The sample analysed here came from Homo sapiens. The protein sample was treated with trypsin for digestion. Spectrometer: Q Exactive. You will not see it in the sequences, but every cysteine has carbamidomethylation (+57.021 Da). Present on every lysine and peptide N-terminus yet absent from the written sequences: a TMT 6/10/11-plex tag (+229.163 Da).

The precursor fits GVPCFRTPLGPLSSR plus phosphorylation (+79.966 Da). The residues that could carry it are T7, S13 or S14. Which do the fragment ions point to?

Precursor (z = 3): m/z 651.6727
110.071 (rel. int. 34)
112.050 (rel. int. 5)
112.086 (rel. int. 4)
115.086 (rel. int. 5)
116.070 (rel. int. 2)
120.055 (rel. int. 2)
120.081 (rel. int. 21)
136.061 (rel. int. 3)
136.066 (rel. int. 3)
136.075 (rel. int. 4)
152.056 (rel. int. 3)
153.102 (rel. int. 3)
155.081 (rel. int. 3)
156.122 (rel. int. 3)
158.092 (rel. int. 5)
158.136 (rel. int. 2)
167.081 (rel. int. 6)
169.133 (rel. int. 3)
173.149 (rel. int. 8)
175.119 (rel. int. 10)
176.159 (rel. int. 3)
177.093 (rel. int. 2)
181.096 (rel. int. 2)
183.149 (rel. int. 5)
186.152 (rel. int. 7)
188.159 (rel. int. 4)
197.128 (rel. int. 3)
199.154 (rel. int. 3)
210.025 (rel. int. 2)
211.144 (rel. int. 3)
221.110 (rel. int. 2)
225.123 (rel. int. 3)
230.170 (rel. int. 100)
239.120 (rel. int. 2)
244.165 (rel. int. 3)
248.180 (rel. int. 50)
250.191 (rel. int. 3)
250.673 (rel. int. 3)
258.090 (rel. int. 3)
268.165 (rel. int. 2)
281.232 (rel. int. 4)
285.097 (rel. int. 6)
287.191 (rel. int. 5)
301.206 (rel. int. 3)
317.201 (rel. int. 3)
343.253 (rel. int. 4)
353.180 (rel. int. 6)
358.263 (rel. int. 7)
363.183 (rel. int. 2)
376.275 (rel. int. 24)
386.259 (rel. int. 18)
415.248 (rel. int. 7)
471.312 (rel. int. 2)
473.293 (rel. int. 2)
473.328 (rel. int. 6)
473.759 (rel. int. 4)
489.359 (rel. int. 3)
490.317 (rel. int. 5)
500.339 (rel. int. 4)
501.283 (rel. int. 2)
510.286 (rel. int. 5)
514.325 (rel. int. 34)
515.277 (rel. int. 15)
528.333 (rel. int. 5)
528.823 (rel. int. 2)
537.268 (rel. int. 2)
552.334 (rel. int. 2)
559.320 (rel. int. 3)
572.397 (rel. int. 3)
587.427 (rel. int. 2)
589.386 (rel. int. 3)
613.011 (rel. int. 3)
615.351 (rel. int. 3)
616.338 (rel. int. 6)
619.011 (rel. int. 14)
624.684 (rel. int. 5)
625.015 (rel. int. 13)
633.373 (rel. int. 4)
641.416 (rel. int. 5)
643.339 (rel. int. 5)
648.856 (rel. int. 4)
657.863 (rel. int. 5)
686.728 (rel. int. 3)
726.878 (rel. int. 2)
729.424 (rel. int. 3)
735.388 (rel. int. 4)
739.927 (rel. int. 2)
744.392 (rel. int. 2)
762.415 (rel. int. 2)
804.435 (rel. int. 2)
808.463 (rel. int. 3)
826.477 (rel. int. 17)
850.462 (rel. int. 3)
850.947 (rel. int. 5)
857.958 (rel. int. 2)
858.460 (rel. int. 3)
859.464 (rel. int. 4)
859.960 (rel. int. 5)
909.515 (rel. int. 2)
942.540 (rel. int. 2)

Modification at T7 explains y6 at 616.338, y7 at 729.424 and y8 at 826.477; modification at S13 does not. Evidence: y6 at 616.338, y7 at 729.424 and y8 at 826.477. Fits T7. Does not fit S14. Site assignment: T7 (GVPCFRT(ph)PLGPLSSR).

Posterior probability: 0.99
Fragment assignments: 230.170 is whole tag | 120.081 is imm F | 386.259 is b2 | 826.477 is y8 | 515.277 is b7-H3PO4++ | 619.011 is precursor-H3PO4+++ | 175.119 is y1 | 358.263 is a2 | 616.338 is y6 | 287.191 is b1 | 158.092 is y1-NH3 | 643.339 is b4 | 473.759 is b6++ | 112.086 is imm R-NH3 | 735.388 is y13-H3PO4++ | 648.856 is b10-H3PO4++ | 808.463 is y8-H2O | 615.351 is a4 | 729.424 is y7 | 559.320 is y5 | 268.165 is internal-PLG | 909.515 is y9-H3PO4